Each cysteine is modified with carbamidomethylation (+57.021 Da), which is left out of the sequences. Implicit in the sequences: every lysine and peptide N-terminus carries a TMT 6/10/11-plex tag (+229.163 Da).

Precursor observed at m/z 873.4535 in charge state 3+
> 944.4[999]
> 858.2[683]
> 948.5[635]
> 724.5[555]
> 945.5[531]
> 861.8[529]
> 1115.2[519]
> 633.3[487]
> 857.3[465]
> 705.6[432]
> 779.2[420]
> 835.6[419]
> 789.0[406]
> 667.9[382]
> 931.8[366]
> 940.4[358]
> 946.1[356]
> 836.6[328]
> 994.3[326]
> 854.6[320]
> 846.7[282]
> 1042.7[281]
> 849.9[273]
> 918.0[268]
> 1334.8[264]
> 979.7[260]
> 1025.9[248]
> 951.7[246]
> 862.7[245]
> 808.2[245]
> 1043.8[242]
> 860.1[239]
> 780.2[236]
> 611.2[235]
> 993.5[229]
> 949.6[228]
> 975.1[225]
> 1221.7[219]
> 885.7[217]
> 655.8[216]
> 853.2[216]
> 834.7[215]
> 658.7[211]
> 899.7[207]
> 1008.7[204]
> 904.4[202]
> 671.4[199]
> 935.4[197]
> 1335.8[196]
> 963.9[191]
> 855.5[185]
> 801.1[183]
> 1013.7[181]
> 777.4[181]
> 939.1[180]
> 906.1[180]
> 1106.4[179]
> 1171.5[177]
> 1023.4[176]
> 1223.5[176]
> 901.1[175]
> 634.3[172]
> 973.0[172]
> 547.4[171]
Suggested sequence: FFVLNNEAGLLEYFVNEQSR - probable
Mods: only the fixed ones
Error: +0.3 ppm
Intensity explained: 29%
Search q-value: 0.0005
Precursor neutral mass: 2617.339 Da
Stretches of unproven order: F1-G9, Y13-F14, N16-E17, Q18-R20
Fragment annotation:
944.4: b14^2
724.5: b11^2
861.8: b13-H2O^2
1115.2: b17^2
633.3: y5
789.0: b12^2
667.9: b10^2
1042.7: y8
1334.8: b10
993.5: b15^2
1221.7: b9
1335.8: b10+i
1171.5: y9
634.3: y5+i

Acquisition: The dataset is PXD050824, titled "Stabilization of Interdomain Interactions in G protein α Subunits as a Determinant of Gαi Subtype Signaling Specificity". The sample material stems from Homo sapiens. Digestion protease: trypsin. How were the spectra acquired? On Orbitrap Fusion, using CID. Expect fragment mass errors of up to 0.5 m/z.